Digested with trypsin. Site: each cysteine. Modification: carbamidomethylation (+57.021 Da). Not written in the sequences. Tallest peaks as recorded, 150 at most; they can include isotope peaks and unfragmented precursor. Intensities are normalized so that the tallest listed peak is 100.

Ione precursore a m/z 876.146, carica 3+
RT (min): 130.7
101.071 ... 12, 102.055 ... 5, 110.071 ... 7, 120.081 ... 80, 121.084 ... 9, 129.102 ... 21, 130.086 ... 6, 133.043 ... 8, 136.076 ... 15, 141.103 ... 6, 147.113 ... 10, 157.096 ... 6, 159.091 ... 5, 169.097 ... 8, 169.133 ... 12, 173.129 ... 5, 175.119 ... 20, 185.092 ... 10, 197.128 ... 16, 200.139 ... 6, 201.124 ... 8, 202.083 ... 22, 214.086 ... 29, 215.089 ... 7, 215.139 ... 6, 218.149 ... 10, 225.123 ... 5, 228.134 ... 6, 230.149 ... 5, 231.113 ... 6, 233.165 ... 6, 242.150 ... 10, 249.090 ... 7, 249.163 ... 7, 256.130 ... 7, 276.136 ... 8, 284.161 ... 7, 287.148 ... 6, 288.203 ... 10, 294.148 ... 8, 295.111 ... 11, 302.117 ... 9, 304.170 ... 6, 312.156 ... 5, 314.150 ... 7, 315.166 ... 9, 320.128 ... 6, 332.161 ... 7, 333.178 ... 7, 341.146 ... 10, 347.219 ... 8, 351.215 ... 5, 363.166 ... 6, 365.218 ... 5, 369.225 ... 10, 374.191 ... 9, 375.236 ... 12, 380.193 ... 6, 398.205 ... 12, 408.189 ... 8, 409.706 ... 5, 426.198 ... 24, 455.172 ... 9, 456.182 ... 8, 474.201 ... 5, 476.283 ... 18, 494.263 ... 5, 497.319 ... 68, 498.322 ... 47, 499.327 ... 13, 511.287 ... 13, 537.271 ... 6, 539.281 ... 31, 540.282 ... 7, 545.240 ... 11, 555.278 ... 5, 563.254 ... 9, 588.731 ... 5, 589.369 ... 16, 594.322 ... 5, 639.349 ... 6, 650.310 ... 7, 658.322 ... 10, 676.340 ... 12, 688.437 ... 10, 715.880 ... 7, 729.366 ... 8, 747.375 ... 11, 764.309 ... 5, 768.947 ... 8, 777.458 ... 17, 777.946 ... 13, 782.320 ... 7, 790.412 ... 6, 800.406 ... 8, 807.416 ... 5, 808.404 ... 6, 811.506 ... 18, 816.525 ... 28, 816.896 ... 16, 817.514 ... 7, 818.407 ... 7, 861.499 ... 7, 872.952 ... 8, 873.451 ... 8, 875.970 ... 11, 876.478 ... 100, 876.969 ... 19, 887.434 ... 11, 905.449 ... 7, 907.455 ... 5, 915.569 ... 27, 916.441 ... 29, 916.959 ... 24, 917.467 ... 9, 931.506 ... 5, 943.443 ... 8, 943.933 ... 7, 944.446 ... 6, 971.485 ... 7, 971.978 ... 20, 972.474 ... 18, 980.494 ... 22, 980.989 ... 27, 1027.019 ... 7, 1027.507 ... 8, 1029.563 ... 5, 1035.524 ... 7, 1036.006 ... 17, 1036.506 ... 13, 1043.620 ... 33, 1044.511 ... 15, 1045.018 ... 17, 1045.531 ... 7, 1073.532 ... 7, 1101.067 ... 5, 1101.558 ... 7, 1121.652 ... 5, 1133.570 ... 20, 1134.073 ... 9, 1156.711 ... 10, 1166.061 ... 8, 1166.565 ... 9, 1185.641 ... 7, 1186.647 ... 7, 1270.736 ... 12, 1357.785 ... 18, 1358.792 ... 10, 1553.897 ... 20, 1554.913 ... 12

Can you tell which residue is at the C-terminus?
Arginine (R).

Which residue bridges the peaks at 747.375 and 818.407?
The spacing comes out at 71.032. That corresponds to alanine (A), residue mass 71.037.

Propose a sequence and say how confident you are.
TM[+15.9949]ATAALAASPAPVSNLQVQVLTSLR
Confidence in the match: almost certain, 99%

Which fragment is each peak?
[(1043.620, "y9+"), (915.569, "y8+"), (175.119, "y1+"), (1553.897, "y14+"), (1357.785, "y12+"), (476.283, "y4+"), (777.458, "y14++"), (589.369, "y5+"), (511.287, "internal PVSNL"), (1554.913, "y14+ isotope"), (101.071, "Imm-Q"), (375.236, "y3+"), (1270.736, "y11+"), (676.340, "b7+"), (398.205, "internal PVSN"), (887.434, "b10-H2O+"), (747.375, "b8+"), (545.240, "b6-H2O+"), (658.322, "b7-H2O+"), (288.203, "y2+"), (688.437, "y6+"), (1358.792, "y12+ isotope"), (185.092, "b2-CH4SO+"), (1156.711, "y10+"), (302.117, "b3-H2O+"), (315.166, "internal SNL"), (563.254, "b6+"), (768.947, "y14-NH3++"), (729.366, "b8-H2O+"), (800.406, "b9-H2O+"), (1045.531, "a12+"), (249.090, "b2+"), (284.161, "internal PVS"), (905.449, "b10+"), (256.130, "b3-CH4SO+"), (818.407, "b9+"), (1073.532, "b12+"), (861.499, "y16++"), (790.412, "a9+"), (639.349, "internal PVSNLQ"), (320.128, "b3+"), (474.201, "b5-H2O+"), (365.218, "internal PAPV")]